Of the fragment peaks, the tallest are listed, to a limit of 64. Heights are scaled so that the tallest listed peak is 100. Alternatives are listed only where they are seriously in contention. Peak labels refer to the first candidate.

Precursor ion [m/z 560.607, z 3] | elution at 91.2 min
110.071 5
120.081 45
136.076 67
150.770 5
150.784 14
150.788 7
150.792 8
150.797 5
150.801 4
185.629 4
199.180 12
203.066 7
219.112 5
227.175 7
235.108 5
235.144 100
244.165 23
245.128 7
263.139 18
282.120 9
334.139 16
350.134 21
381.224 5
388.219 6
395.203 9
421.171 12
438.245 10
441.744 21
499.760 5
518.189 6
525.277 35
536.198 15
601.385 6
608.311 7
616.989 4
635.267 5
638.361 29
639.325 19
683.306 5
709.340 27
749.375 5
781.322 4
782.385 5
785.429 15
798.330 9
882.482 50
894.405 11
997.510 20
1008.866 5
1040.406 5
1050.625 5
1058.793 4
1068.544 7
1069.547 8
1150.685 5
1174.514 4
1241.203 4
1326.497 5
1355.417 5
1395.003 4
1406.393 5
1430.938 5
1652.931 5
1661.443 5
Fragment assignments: 244.165 y2, 381.224 y3, 438.245 y4, 525.277 y5, 638.361 y6, 785.429 y7, 882.482 y8, 441.744 y8++, 997.510 y9, 1068.544 y10, 608.311 y11++, 709.340 y13++, 263.139 b2, 683.306 b6, 798.330 b7, 245.128 b2-H2O, 235.144 a2, 203.066 int. SD, 219.112 int. FA, 282.120 int. SGH, 334.139 int. DFA, 350.134 int. SDF, 395.203 int. LSGH, 421.171 int. SDFA, 639.325 int. PFLSGH, 110.071 imm. H, 120.081 imm. F, 136.076 imm. Y, 1069.547 y10 isotope
Top hit: YVSDFADPFLSGHPK [confident, 99%]
Mods: none
Molecular formula: C79H110N18O23
Calculated monoisotopic mass: 1678.7991 Da
Share of listed intensity explained: 75%
Backbone bonds with an ion: 11 of 14
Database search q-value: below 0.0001
Species: Chlamydomonas reinhardtii
Order not shown by the fragments: Y1-V2, S3-D4, P14-K15

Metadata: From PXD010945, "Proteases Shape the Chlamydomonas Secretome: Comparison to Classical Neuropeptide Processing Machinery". The sample was prepared from Chlamydomonas reinhardtii. Sample details: material: soluble secretome of mating gametes; extract: SDS-PAGE gel slice, tryptic digest. Proteins were cut into peptides with trypsin. These spectra were measured on Orbitrap Fusion.